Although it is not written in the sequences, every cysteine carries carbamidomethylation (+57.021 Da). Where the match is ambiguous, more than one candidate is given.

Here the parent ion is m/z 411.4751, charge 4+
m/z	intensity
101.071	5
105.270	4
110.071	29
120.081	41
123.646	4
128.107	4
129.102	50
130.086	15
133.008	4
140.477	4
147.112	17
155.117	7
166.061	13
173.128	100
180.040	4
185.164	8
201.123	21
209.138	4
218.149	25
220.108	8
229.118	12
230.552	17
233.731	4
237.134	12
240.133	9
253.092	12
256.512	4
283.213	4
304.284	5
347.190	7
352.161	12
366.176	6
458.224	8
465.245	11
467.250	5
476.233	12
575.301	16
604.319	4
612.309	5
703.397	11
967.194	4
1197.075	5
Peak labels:
  147.112 y1+
  218.149 y2+
  347.190 y3+
  476.233 y4+
  575.301 y5+
  703.397 y6+
  201.123 b2+
  129.102 y1-H2O+
  130.086 y1-NH3+
  458.224 y4-H2O+
  173.128 a2+
  209.138 VH-CO internal
  229.118 DL internal
  237.134 VH internal
  253.092 HD internal
  352.161 VHD internal
  366.176 HDL internal
  465.245 LVHD internal
  101.071 imm(Q)
  110.071 imm(H)
  120.081 imm(F)
ID: SLVHDLFQKVEEAK (confidence 0.99)
Modifications: none; Elemental formula: C74H119N19O23; Theoretical neutral mass: 1641.8726 Da; Precursor mass error: -0.8 ppm; Intensity explained: 77%; Bonds covered: 7 of 13; Protein: Structural maintenance of chromosomes protein 4 (SMC4, Q9NTJ3); Protein positions: 574-587; Species: Homo sapiens; Neutral mass: 1641.871 Da

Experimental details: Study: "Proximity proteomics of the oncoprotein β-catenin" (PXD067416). organism=Homo sapiens. Sample details: strain: HEK293T; material: cells, streptavidin pull-down of biotinylated proteins; treatment: biotin; dose: 500 µM biotin; time: 3 h biotin labelling; medium: DMEM with 10% fetal bovine serum. Proteolysis was carried out with trypsin. Spectra from LTQ Orbitrap Velos, fragmentation method HCD.